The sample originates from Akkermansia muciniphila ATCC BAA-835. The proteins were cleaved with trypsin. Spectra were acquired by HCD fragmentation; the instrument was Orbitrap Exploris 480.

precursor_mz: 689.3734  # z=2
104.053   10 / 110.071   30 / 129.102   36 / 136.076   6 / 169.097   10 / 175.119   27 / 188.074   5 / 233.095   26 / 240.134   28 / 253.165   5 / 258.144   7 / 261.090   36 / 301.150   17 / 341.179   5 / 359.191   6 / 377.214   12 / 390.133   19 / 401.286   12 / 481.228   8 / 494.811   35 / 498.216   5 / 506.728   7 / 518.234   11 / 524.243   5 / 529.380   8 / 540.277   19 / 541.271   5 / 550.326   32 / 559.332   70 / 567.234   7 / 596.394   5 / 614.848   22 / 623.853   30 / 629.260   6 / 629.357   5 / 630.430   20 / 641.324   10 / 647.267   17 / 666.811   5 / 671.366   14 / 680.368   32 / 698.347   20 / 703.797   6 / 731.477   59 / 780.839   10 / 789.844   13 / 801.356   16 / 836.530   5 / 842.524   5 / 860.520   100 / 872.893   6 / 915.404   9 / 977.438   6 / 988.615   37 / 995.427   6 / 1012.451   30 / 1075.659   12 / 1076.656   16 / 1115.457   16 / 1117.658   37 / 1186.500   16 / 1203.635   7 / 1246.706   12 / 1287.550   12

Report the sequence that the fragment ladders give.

A neutral mass of 1376.732 Da follows from the precursor at m/z 689.3734 with charge 2+.

Series: y; read from: C-terminus; start: water plus a proton (19.018):
y1 175.119: +156.101 = R
y3 401.286: +226.167 = tentatively L/I + L/I
y4 529.380: +128.094 = K
y5 630.430: +101.050 = T
y6 731.477: +101.047 = T
y7 860.520: +129.043 = E
y8 988.615: +128.095 = K
y9 1117.658: +129.043 = E
y10 1246.706: +129.048 = E
Taking the last y ion from MH+ leaves 131.03 = M

The b ladder begins at 1.007 (a proton) and is read from the N-terminus:
b2 261.090: +260.083 = a gap, perhaps E + M
b3 390.133: +129.043 = E
b5 647.267: +257.134 = a gap, perhaps A + W, or E + K, or R + T
b ion 1203.635: +556.368 = residues left unassigned
The gap from the last b ion to the whole peptide (MH+, less water) is 156.09, which corresponds to R

The steps fix MEEKETTK<gap 226.167>R, where a mass stands for residues that they leave open.

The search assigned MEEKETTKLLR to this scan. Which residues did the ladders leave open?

LL accounts for the 226.167 gap (calc. 226.168).
Calculated mass 1376.733 Da; observed 1376.732 Da.

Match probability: 0.99
Matched peaks: {"104.053": "Imm-M", "175.119": "y1", "233.095": "a2", "240.134": "int. EK-18", "258.144": "int. EK", "261.090": "b2", "341.179": "int. KET-18", "359.191": "int. KET", "390.133": "b3", "401.286": "y3", "494.811": "y8^2", "529.380": "y4", "550.326": "y9-18^2", "559.332": "y9^2", "614.848": "y10-18^2", "623.853": "y10^2", "629.260": "b5-18", "630.430": "y5", "647.267": "b5", "680.368": "prec-18^2", "731.477": "y6", "860.520": "y7", "988.615": "y8", "1117.658": "y9", "1203.635": "b10", "1246.706": "y10"}
Probably mixed in: LRKCQNCGSSTPGHTACPNCGTYTTR [z=4] - y3 377.214, y4 540.277, b5 629.357, y5 641.324, y6 698.347, y7 801.356, y8 915.404, y9 1012.451, y10 1115.457, y11 1186.500, y12 1287.550